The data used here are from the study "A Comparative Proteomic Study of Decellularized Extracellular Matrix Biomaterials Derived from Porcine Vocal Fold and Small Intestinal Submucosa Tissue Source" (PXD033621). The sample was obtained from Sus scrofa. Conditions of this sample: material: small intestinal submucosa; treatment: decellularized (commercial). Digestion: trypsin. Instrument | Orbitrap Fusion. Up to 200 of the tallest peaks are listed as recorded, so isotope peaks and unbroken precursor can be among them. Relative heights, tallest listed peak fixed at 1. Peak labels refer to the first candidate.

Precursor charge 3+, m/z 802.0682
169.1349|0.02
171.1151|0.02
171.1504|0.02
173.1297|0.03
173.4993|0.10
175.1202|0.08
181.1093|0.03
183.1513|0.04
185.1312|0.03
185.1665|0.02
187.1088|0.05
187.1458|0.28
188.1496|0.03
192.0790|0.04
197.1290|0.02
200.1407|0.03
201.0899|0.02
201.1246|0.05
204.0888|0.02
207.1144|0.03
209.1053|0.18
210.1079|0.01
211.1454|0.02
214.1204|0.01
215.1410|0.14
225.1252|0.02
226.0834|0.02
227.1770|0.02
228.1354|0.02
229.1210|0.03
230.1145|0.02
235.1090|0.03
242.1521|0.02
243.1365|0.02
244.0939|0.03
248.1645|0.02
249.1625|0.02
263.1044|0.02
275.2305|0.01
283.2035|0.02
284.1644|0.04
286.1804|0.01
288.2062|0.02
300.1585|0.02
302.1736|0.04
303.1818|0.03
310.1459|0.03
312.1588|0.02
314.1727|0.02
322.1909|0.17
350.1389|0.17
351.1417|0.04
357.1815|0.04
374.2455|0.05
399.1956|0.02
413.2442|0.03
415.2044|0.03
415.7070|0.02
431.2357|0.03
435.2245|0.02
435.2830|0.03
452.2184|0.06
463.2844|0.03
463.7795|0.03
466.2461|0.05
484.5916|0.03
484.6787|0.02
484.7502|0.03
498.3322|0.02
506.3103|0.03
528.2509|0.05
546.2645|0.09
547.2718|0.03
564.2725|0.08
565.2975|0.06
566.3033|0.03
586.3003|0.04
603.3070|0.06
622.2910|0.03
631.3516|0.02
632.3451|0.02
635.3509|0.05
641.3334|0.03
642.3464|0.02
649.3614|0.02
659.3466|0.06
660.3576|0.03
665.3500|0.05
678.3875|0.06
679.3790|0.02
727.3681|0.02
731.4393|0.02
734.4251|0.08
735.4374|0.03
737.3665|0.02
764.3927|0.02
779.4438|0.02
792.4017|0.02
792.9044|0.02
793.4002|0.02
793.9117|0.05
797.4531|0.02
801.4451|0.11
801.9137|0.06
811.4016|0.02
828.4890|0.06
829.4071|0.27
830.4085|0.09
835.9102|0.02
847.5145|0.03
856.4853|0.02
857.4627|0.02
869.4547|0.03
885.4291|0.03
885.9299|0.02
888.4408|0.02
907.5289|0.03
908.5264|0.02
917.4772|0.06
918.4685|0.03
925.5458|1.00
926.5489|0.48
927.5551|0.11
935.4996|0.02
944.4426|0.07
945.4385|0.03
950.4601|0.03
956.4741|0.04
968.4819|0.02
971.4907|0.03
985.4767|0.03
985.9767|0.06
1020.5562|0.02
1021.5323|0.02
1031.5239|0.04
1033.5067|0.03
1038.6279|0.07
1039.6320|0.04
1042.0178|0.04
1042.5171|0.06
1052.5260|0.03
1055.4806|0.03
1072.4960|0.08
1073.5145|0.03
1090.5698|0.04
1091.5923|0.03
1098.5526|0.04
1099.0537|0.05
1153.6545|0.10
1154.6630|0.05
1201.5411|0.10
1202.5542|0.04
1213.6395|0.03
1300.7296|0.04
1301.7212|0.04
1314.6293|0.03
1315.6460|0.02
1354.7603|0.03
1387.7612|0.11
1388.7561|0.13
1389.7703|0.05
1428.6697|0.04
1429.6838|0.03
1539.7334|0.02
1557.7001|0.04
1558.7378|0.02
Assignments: y1 +R at 175.12; y2 +Q at 303.18; y3 +Y at 466.25; y4 +H at 603.31; y6 +PE at 829.41; y6^2 at 415.20; y7 +D at 944.44; y8 +Q at 1072.50; y9 +E at 1201.54; y10 +L at 1314.63; y11 +N at 1428.67; y12 +E at 1557.70; y13^2 +I at 835.91; y14^2 +V at 885.43; y16^2 +AE at 985.48; y17^2 +L at 1042.02; y18^2 +L at 1098.55; b2 +AH at 209.11; b3 +L at 322.19; b4 +L at 435.28; b5 +A at 506.31; b6 +E at 635.35; b7 +V at 734.43; b8 +I at 847.51; y6-H2O at 811.40; y8-NH3 at 1055.48; y17-NH3^2 at 1033.51; b18-H2O^2 at 1042.52; a2 at 181.11; internal AEV at 300.16; internal LAE at 314.17; internal IEN at 357.18; internal LAEV at 413.24; b2 isotope at 210.11; y6^2 isotope at 415.71; y6 isotope at 830.41; y14^2 isotope at 885.93; y7 isotope at 945.44; y16^2 isotope at 985.98; y18^2 isotope at 1099.05; y9 isotope at 1202.55; y11 isotope at 1429.68
Best candidate: AHLLAEVIENLEQDPEHYQR
Match confidence: 0.99
Alternative assignments: nothing close
PTMs: none; Elemental formula: C105H162N30O35; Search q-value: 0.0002; Observed mass: 2403.183 Da
Further peaks fit a co-eluting peptide: TISFDIPPQEILTK, 2+, precursor 801.44. Ions: b2 at 215.14; y2 at 248.16; b3 at 302.17; b5 at 564.27; y6 at 731.44; y7 at 828.49; y8 at 925.55; y9 at 1038.63; y10 at 1153.65; y11 at 1300.73; y12 at 1387.76